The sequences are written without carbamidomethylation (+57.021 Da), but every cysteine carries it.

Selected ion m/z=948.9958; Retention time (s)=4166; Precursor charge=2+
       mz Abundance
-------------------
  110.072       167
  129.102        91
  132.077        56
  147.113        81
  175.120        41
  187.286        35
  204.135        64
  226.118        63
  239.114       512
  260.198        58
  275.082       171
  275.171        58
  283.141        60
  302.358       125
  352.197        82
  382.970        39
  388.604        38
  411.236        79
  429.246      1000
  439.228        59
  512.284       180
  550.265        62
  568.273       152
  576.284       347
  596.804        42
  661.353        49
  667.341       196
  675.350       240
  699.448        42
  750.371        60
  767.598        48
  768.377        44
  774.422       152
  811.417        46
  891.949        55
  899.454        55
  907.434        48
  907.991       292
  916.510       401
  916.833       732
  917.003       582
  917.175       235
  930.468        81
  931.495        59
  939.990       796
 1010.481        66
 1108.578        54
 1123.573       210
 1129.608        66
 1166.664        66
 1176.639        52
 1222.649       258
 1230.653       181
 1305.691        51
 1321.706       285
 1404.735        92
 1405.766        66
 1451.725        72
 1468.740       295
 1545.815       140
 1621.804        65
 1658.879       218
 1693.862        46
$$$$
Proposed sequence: HTLSEVTNQLVVM[Oxidation]PGAGK (0.99)
Mods: oxidation on M13; Chemical formula: C81H137N23O27S; Calculated monoisotopic mass: 1895.9775 Da; Error: -0.2 ppm; Matched intensity: 69%; Source protein: Serine/threonine-protein kinase SIK2 (SIK2, Q9H0K1); Position in protein: 483-500; Neutral mass: 1895.977 Da; Residues whose order the peaks leave open: H1-T2, N8-Q9, P14-G15
What each peak is: 110.072: immonium H, 129.102: y1-H2O, 147.113: y1, 204.135: y2, 226.118: int(PGA), 239.114: b2, 275.171: y3, 283.141: int(PGAG), 352.197: b3, 411.236: a4, 429.246: y5, 439.228: b4, 512.284: y6-CH4SO, 550.265: b5-H2O, 568.273: b5, 576.284: y6, 661.353: b12++, 667.341: b6, 675.350: y7, 750.371: b7-H2O, 768.377: b7, 774.422: y8, 917.003: p-CH4SO++, 939.990: p-H2O++, 1010.481: b9, 1123.573: b10, 1129.608: y11, 1222.649: b11, 1230.653: y12, 1321.706: b12, 1451.725: b13-NH3, 1468.740: b13, 1545.815: y15, 1658.879: y16, 1693.862: b16

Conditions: Derived from Homo sapiens. The sample: material: cultured breast cancer cells. Protein digestion was performed with trypsin. Which fragmentation method? HCD.